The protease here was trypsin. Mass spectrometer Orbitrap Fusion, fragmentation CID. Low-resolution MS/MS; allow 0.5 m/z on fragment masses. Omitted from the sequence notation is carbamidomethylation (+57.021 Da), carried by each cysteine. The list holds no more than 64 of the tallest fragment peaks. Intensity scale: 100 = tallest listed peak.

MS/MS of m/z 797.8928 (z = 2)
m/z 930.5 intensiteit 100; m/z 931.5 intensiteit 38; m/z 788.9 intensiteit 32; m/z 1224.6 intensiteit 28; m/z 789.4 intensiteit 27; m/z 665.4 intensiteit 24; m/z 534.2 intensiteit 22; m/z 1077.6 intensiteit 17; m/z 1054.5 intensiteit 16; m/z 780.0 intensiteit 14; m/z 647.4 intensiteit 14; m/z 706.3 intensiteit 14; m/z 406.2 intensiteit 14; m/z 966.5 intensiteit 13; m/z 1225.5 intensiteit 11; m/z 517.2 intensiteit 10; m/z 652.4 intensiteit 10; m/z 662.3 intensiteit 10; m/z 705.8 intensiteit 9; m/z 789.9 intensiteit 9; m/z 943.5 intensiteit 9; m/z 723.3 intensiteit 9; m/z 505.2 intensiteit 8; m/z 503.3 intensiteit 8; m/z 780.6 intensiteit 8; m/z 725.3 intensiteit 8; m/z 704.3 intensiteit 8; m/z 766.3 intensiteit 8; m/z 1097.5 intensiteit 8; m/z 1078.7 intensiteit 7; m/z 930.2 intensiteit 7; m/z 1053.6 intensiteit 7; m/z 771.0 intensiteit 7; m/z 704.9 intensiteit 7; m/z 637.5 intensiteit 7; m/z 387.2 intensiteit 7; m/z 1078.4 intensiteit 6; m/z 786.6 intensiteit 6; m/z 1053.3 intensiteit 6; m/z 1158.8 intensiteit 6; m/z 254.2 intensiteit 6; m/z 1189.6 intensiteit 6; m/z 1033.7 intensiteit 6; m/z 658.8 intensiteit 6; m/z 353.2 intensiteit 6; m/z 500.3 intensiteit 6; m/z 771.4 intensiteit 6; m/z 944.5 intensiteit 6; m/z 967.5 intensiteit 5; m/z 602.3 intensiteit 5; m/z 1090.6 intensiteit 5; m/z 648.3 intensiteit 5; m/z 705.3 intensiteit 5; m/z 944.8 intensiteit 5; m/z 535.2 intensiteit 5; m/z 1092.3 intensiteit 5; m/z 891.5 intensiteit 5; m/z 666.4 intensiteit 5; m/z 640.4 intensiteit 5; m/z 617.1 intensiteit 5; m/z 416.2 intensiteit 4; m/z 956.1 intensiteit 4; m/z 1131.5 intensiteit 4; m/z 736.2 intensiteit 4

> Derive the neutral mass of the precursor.
In daltons, 1593.771, from (m/z − 1.00728) × 2.

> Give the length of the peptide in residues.
Residue count: 14.

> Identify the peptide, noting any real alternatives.
ALSVFM[+15.9949]PESNSLQR
Estimated probability: 99%

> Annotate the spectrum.
254.2  b3-H2O
353.2  b4-H2O
416.2  y3
500.3  b5-H2O
503.3  y4
637.5  a6
647.4  b6-H2O
662.3  y11²⁺
665.4  b6
666.4  b6 13C
704.3  y6
705.8  y12²⁺
788.9  prec-H2O²⁺
891.5  b8
930.5  y8
931.5  y8 13C
1077.6  y9
1224.6  y10
1225.5  y10 13C

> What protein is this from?
Uncharacterized protein (AB1Y20_001363, A0AB34KCC6), residues 128 to 141.

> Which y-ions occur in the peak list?
y3, y4, y6, y8, y9, y10, y11 and y12.

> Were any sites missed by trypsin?
No missed cleavages.